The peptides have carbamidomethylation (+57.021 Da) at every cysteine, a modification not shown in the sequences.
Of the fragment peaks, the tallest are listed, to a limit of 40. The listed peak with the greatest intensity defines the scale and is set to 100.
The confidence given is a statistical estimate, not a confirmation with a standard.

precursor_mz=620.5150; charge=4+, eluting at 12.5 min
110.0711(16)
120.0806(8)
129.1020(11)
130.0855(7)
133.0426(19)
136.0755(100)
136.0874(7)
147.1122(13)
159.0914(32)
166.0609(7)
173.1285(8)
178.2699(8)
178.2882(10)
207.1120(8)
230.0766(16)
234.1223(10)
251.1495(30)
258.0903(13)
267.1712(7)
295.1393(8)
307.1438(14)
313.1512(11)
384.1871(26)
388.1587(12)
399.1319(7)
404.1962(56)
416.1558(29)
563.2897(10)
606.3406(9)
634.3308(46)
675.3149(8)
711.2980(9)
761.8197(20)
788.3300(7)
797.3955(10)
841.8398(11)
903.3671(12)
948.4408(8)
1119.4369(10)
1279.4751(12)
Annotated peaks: y1 +K 147.1122; y2 +C 307.1438; y3 +P 404.1962; y5 +RD 675.3149; y7 +CL 948.4408; y11++ 711.2980; y12++ +T 761.8197; y13++ +C 841.8398; b2 +LH 251.1495; b5 +PSQ 563.2897; b6 +A 634.3308; b7 +Y 797.3955; y1-H2O 129.1020; y1-NH3 130.0855; a6 606.3406; int(DN) 230.0766; int(PC) 258.0903; int(PSQ-H2O) 295.1393; int(PSQ) 313.1512; int(PSQA) 384.1871; imm H 110.0711; imm C(cam) 133.0426; imm Y 136.0755
Proposed peptide: LHPSQAYCTDDNECLRDPCK
Reliability: firm, 99%
Modifications: only the fixed ones
Calculated mass: 2478.0362 Da
Error: -2.1 ppm
Explained intensity: 71%
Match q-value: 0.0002
Source protein: Latent-transforming growth factor beta-binding protein 2 (LTBP2, Q14767)
Location: 878-897
Precursor neutral mass: 2478.031 Da
Specificity: one end was not made by the enzyme

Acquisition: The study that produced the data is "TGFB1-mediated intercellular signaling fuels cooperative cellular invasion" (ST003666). In terms of species, the sample is from Homo sapiens. The sample: material: conditioned medium; strain: follower subpopulation. The digest was prepared with trypsin. Fragmentation by HCD; spectra measured on Thermo Orbitrap Fusion Lumos Tribrid.